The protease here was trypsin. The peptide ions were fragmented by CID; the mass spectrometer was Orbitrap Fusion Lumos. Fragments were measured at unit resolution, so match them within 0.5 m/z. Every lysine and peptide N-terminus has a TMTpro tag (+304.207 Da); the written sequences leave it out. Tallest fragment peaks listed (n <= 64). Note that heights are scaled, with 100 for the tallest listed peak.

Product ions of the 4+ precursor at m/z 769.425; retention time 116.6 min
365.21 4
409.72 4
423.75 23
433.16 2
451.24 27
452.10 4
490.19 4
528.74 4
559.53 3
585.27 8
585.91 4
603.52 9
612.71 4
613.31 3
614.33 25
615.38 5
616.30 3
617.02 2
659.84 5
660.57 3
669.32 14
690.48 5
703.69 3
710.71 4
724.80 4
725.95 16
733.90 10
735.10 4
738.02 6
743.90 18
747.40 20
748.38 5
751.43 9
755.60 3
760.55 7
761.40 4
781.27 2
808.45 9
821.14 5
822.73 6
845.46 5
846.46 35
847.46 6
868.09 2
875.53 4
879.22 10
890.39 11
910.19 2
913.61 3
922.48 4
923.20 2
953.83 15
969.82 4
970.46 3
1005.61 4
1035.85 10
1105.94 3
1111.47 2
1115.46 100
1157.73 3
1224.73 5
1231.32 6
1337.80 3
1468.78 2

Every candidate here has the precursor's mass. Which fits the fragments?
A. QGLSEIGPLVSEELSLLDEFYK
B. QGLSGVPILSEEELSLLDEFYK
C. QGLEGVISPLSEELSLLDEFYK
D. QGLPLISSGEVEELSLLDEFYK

The peptide is QGLSGVPILSEEELSLLDEFYK (B).

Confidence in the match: confident
Marked peaks: 1115.46 -> y16++ | 846.46 -> b6 | 451.24 -> y1 | 614.33 -> y2 | 423.75 -> b6++ | 747.40 -> b5 | 953.83 -> y13++ | 890.39 -> y4 | 879.22 -> b14++ | 1035.85 -> b17++ | 603.52 -> b3 | 585.27 -> b3-H2O or b9++ | 847.46 -> b6 M+1 | 615.38 -> y2 M+1 | 845.46 -> y11++ | 748.38 -> b5 M+1 | 690.48 -> b4 | 659.84 -> y8++ | 452.10 -> y1 M+1 | 490.19 -> b2 | 922.48 -> b15++ | 1005.61 -> y5 | 1157.73 -> b19++ | 433.16 -> b1